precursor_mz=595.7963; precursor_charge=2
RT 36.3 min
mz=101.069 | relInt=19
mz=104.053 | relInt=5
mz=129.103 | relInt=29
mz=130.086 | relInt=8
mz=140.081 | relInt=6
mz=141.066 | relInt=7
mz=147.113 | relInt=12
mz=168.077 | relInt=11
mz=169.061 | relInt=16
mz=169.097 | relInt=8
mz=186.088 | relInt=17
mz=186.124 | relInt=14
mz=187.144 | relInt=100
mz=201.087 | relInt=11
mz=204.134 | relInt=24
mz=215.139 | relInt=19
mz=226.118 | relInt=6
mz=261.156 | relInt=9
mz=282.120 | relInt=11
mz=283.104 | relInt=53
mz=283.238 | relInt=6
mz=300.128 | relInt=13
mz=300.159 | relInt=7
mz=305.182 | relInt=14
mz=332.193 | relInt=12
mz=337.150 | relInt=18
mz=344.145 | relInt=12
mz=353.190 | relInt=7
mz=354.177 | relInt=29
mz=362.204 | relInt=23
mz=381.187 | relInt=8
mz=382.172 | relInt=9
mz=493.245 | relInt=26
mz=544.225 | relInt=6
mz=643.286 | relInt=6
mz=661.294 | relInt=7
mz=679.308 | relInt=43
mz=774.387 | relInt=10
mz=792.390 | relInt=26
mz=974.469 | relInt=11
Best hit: QGNVLGEMGTGK
Match probability: 0.99
Elemental formula: C48H83N15O18S
Mass error: +1.6 ppm
Bonds covered: 9 of 11
Protein match: Putative peptidase (ygeY, A0A0B7GUD4)
Neutral mass: 1189.578 Da
Stretches of unproven order: Q1-G2, G6-E7
Peak labels:
101.069  a1
104.053  imm. M
129.103  y1-H2O
130.086  y1-NH3
147.113  y1
168.077  b2-H2O
169.061  b2-NH3
186.088  b2
186.124  y2-H2O
204.134  y2
282.120  b3-H2O
283.104  b3-NH3
300.128  b3
305.182  y3
362.204  y4
381.187  b4-H2O
382.172  b4-NH3
493.245  y5
661.294  y7-H2O
679.308  y7
774.387  y8-H2O
792.390  y8

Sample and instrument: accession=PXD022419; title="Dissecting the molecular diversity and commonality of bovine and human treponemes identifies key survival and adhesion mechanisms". The sample: material: cell pellet. For digestion, trypsin was used. Data were collected on Q Exactive.